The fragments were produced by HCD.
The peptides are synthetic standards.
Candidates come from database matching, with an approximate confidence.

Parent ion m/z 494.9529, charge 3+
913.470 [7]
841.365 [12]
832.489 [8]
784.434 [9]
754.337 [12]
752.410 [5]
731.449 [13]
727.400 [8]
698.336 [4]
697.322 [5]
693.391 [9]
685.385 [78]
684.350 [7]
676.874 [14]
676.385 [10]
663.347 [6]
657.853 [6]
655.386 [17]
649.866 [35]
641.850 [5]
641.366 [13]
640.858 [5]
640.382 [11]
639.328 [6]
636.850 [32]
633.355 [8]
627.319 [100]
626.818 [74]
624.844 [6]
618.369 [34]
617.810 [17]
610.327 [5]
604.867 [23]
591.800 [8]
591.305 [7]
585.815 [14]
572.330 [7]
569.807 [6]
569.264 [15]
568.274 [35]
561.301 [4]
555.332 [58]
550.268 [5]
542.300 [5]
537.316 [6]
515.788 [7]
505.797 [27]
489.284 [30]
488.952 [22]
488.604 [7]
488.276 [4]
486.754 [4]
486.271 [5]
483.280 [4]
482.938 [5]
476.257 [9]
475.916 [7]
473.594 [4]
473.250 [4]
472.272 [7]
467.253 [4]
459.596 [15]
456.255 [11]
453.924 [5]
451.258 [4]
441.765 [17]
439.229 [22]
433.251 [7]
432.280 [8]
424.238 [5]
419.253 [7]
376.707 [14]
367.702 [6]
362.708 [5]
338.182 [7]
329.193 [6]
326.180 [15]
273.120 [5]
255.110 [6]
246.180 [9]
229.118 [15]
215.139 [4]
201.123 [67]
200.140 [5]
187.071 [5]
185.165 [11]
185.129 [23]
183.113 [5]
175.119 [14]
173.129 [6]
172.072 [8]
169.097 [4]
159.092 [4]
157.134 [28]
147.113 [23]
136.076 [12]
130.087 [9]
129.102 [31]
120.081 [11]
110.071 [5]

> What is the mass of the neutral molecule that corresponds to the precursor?
By the relation M = (m/z − 1.00728) × 3, M is 1481.837 Da.

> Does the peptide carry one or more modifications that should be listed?
Negative.

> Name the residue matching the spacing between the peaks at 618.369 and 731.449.
A residue mass of 113.084, that of leucine or isoleucine (L/I), matches the observed gap of 113.080.

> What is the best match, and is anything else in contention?
IAKSHNTIWSVVK, 0.99

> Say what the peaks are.
110.07 (immonium H); 129.10 (y1-H2O); 130.09 (y1-NH3); 147.11 (y1); 157.13 (a2); 159.09 (immonium W); 173.13 (y3++); 185.13 (b2); 246.18 (y2); 326.18 (b6++); 367.70 (b7-H2O++); 376.71 (b7++); 424.24 (b8-H2O++); 432.28 (y4); 433.25 (b8++); 486.27 (int(IWSV)); 488.95 (p-H2O+++); 489.28 (p-NH3+++); 537.32 (b5); 542.30 (y9++); 561.30 (b10-NH3++); 569.81 (b10++); 585.82 (y10++); 610.33 (b11-H2O++); 618.37 (y5); 633.36 (b6-H2O); 640.86 (y11-H2O++); 649.87 (y11++); 676.39 (y12-H2O++); 676.87 (y12-NH3++); 685.39 (y12++); 731.45 (y6); 752.41 (b7); 832.49 (y7)

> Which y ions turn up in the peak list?
y1, y2, y3, y4, y5, y6, y7, y9, y10, y11 and y12.

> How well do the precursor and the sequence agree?
The m/z should be 494.9524 in theory, so the error is +1.0 ppm.

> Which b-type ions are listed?
b2, b5, b6, b7, b8 and b10.